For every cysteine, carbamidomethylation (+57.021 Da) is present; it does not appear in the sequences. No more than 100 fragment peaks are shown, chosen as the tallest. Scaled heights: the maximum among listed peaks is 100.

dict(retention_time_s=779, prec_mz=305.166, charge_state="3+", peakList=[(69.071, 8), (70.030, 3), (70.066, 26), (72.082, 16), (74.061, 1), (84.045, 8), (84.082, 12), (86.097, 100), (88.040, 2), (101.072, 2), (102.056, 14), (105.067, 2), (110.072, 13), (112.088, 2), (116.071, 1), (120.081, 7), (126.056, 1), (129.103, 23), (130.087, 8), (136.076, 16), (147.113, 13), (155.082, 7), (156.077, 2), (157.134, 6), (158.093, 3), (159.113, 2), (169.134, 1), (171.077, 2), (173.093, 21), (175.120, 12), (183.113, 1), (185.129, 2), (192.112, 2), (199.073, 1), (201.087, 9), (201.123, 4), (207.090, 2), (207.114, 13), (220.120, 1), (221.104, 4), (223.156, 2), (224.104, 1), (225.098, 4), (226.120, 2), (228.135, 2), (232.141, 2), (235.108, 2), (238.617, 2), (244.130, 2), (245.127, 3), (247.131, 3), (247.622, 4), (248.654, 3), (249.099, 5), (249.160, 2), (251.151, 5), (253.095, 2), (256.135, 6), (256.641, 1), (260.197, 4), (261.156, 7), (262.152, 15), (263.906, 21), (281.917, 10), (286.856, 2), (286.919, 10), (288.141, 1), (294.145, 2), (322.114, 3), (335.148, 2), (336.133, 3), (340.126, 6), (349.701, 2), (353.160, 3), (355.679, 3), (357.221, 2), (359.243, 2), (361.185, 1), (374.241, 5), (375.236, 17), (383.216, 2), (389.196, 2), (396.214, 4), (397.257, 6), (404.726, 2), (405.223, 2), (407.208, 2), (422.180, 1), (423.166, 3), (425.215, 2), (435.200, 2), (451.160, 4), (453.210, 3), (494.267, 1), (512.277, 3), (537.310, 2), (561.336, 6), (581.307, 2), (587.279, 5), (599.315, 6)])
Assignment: SQHSVLSR - almost certain
Formula: C37H64N14O13 | Monoisotopic mass: 912.4777 Da | Cleavages seen: 5 of 7 | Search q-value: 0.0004 | Protein: Syntaxin-3 (STX3, Q13277) | Residues: 118-125 | Residues the ladder does not order: S1-Q2, S4-V5
Marked peaks: 86.097 immonium L/I, 375.236 y3, 72.082 immonium V, 262.152 y2, 110.072 immonium H, 175.120 y1, 84.045 immonium Q-NH3, 561.336 y5, 158.093 y1-NH3, 423.166 b4-NH3, 353.160 b3, 336.133 b3-NH3, 245.127 y2-NH3, 335.148 b3-H2O, 112.088 immonium R-NH3, 349.701 y6 2+, 357.221 y3-H2O, 101.072 immonium Q, 404.726 y7-H2O 2+, 361.185 b7-H2O 2+, 199.073 b2-NH3, 422.180 b4-H2O

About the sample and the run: The sample comes from Homo sapiens. Sample conditions: time: 1 h; method: label-free. Protein digestion was performed with trypsin. Fragmentation = HCD.